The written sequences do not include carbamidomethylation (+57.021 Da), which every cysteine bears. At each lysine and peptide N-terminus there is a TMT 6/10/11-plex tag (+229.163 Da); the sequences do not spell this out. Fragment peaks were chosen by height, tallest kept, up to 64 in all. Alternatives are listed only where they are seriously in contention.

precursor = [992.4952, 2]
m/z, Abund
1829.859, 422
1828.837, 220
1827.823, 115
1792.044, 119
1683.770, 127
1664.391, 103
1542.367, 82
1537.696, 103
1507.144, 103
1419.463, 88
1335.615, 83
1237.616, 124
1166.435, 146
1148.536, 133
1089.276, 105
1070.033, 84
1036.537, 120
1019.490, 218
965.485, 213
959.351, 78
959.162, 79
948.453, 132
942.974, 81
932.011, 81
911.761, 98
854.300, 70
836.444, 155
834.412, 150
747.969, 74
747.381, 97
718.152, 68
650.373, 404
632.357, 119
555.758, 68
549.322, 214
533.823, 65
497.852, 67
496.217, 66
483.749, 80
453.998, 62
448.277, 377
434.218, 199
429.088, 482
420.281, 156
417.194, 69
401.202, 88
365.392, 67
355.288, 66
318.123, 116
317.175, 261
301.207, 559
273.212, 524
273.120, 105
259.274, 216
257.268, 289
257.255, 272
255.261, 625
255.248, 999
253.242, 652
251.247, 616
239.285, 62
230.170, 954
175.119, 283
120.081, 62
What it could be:
1. AFTTWEANSAIEVCR (99%)
Calculated mass: 1982.9723 Da
Explained intensity: 43%
Backbone bonds with an ion: 11 of 14
Measured neutral mass: 1982.976 Da
Marked peaks:
ion	m/z
y1	175.119
y3	434.218
y6	747.381
y7	834.412
y8	948.453
y9	1019.490
y10	1148.536
y14	1683.770
b1	301.207
b2	448.277
b3	549.322
b4	650.373
b5	836.444
b6	965.485
b7	1036.537
b9	1237.616
y2-17	318.123
y3-17	417.194
b4-18	632.357
a1	273.212
a2	420.281
internal ANS	273.120
internal SAIE	401.202
Imm-F	120.081
whole tag	230.170

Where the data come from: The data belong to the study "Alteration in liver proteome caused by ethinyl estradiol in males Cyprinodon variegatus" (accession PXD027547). The biological material was derived from Cyprinodon variegatus. Proteins were digested with trypsin. Analysis was carried out on LTQ Orbitrap Elite.